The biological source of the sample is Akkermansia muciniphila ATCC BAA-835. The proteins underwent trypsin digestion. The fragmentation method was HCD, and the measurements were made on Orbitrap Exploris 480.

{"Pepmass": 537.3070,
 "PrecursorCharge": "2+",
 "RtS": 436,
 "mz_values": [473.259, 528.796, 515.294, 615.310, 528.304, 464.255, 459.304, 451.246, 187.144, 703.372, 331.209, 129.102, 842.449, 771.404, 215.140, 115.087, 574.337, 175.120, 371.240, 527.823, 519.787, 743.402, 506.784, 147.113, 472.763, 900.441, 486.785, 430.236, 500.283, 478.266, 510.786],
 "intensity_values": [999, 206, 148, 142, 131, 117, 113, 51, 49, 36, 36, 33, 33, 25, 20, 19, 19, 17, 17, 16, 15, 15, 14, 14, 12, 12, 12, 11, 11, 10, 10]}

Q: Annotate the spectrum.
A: y1 at 147.11, y4 at 459.30, y5 at 574.34, y6 at 703.37, y7++ at 430.24, y8++ at 486.79, b2 at 215.14, b3 at 371.24, b4 at 500.28, b5 at 615.31, b7 at 771.40, b8++ at 464.26, y1-H2O at 129.10, y7-NH3 at 842.45, y8-NH3++ at 478.27, a2 at 187.14, a7 at 743.40, p-H2O++ at 528.30, p-NH3++ at 528.80

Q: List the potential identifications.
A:
1. TLREDGVRK: almost certain, 99%

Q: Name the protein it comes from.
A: Type II secretion system protein E (Amuc_1586, B2ULL9), residues 518 to 526.

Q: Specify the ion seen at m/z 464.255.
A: Ion: b8++. m/z: 464.255. Corresponds to the first 8 residues (TLREDGVR), charge 2+.

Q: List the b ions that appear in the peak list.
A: b2, b3, b4, b5, b7 and b8.

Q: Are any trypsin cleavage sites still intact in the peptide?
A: It contains 2, located after R3 and R8.